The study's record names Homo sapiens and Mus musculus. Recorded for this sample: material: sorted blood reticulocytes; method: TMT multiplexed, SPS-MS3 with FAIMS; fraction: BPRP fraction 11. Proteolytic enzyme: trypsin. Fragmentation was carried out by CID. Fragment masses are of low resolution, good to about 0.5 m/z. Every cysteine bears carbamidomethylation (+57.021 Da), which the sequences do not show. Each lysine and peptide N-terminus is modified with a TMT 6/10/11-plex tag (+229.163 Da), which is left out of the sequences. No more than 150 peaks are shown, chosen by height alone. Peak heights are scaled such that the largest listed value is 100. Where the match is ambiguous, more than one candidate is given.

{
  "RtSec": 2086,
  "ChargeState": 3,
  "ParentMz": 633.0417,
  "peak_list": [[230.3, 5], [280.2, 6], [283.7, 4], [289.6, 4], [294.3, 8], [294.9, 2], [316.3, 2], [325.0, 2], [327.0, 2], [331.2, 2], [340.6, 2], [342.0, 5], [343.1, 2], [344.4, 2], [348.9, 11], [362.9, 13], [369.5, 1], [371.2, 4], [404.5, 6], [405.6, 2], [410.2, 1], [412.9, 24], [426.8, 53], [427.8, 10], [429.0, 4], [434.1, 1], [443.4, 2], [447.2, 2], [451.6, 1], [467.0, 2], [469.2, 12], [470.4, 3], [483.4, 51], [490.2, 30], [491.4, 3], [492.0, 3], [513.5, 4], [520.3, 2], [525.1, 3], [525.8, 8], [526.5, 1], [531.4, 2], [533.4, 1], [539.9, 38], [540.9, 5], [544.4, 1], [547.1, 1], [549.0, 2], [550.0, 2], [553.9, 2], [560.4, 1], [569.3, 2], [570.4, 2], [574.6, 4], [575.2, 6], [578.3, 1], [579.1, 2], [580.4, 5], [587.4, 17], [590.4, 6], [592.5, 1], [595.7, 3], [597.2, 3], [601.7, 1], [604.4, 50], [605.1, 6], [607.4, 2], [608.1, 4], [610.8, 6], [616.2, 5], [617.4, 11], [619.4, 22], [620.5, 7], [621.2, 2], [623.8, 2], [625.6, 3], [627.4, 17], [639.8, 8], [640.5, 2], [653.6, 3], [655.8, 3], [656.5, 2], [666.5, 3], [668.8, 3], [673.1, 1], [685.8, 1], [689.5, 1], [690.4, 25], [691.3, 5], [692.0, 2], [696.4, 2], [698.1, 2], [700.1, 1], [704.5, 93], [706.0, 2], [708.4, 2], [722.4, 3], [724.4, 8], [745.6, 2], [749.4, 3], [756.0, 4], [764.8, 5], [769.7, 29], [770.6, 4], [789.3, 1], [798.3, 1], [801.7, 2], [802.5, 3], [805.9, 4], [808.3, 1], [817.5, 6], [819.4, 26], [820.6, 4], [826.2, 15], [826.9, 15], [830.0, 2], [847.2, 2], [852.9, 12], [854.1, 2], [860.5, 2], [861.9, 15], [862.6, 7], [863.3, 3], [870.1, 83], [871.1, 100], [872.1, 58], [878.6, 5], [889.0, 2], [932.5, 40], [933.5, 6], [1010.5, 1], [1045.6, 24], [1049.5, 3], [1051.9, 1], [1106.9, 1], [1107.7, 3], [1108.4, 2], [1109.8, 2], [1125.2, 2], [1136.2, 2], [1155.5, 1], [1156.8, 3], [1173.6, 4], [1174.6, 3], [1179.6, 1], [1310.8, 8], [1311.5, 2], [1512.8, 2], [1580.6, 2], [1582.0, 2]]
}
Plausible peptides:
1. KHQLLEAEMLAR (0.99)
Modified residues: only the fixed ones | Theoretical neutral mass: 1896.1021 Da | Source protein: Spectrin alpha chain, erythrocytic 1 (Spta1, P08032) | Location: 1646-1657 | Protein's organism: Mus musculus | Precursor neutral mass: 1896.103 Da | Order not fixed by the main ion series: none
Fragment assignments: 490.2: y4; 619.4: y5; 690.4: y6; 819.4: y7; 932.5: y8; 1045.6: y9; 1173.6: y10; 1310.8: y11; 294.3: b1++; 724.4: b2; 362.9: b2++; 426.8: b3++; 483.4: b4++; 539.9: b5++; 604.4: b6++; 639.8: b7++; 704.5: b8++; 769.7: b9++; 826.2: b10++; 861.9: b11++; 587.4: b1 or y10++; 627.4: precursor-H2O+++; 620.5: y5 13C; 691.3: y6 13C; 933.5: y8 13C; 1174.6: y10 13C